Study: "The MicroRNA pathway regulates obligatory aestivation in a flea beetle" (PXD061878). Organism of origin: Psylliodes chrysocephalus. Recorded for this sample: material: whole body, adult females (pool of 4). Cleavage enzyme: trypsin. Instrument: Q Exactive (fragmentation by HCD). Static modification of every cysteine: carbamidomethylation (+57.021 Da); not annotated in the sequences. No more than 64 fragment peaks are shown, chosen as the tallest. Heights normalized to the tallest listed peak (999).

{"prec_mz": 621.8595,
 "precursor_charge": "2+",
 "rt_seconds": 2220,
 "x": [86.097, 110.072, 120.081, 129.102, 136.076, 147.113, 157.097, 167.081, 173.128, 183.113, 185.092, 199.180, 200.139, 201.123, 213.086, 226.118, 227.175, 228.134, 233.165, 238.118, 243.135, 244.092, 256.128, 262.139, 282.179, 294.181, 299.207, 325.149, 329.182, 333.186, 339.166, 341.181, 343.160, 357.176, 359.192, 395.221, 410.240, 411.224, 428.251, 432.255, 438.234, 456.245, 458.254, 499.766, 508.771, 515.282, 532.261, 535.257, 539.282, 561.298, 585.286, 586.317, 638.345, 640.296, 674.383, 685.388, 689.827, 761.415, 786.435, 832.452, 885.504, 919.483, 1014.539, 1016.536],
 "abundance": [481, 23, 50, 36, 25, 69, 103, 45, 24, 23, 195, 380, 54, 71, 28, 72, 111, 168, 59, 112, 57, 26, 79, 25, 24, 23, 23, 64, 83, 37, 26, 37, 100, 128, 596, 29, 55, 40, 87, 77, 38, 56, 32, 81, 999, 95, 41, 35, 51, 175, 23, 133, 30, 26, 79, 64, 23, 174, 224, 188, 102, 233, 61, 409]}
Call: LIPSASIEVTGR (confidence 99%)
Calculated mass: 1241.6980 Da | Error: +5.2 ppm | Share of listed intensity explained: 70% | Bonds covered: 8 of 11 | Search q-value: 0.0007 | From protein: Apolipophorin (PSYICH_LOCUS3168, A0A9P0CET2) | Position in protein: 851-862 | Protein's organism: Psylliodes chrysocephalus | Observed mass: 1241.704 Da | Order taken from the database: T10-R12
What each peak is:
- 86.097: Imm-L/I
- 157.097: internal-PS-CO
- 167.081: internal-PS-H2O
- 173.128: internal-SI-CO
- 183.113: internal-SI-H2O
- 185.092: internal-PS
- 199.180: a2
- 201.123: internal-SI
- 227.175: b2
- 238.118: internal-PSA-H2O
- 243.135: internal-IE
- 256.128: internal-PSA
- 329.182: y6-NH3 2+
- 333.186: y3
- 343.160: internal-PSAS
- 359.192: internal-SASI
- 432.255: y4
- 456.245: internal-PSASI
- 499.766: y10-H2O 2+
- 508.771: y10 2+
- 561.298: y5
- 585.286: internal-PSASIE
- 674.383: y6
- 761.415: y7
- 832.452: y8
- 919.483: y9
- 1016.536: y10